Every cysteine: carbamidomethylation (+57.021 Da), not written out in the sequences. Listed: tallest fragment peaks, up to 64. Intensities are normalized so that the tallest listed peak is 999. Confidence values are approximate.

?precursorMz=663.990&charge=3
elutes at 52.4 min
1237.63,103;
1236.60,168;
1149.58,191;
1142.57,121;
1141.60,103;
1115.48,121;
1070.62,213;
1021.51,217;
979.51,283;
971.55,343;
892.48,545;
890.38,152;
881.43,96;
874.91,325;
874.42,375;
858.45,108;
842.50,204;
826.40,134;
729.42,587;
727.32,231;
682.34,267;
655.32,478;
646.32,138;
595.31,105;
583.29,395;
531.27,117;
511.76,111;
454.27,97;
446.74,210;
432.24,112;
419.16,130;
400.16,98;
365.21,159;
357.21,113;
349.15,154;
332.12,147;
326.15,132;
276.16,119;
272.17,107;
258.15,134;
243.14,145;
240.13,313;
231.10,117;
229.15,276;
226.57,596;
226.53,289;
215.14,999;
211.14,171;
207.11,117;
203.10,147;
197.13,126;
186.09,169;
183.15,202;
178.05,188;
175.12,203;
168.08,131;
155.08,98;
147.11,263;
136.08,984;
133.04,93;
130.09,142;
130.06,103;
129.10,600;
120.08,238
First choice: EIPGGNWSGAYEPEKVEK
Confidence: very likely
Elemental formula: C89H132N22O30; Matched intensity: 41%; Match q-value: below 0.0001; Protein match: ABC-type dipeptide transport system, periplasmic component (Ferpe_1462, H9UDD8); Protein's organism: Fervidobacterium pennivorans; Observed mass: 1988.948 Da; Cleavage: one end was not made by the enzyme; Stretches of unproven order: E1-I2, P3-W7, G9-A10, P13-V16
Labelled peaks: 129.10 [y1-H2O]; 130.09 [y1-NH3]; 136.08 [Y immonium]; 147.11 [y1]; 215.14 [a2]; 243.14 [b2]; 258.15 [y2-H2O]; 276.16 [y2]; 326.15 [int PGGN]; 357.21 [y3-H2O]; 365.21 [y6++]; 454.27 [int PEKV]; 583.29 [y16+++]; 729.42 [y6]; 858.45 [y7]; 874.42 [y16++]; 1021.51 [y8]; 1115.48 [b11-NH3]; 1149.58 [y10]; 1236.60 [y11]

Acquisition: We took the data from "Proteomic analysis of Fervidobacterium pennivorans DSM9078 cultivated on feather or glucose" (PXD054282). The sample comes from Fervidobacterium pennivorans DSM 9078. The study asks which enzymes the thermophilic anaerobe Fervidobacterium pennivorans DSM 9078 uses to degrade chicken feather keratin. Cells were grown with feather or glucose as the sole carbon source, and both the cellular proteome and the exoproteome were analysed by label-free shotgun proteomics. Protease: trypsin. The spectra were recorded on Orbitrap Exploris 480.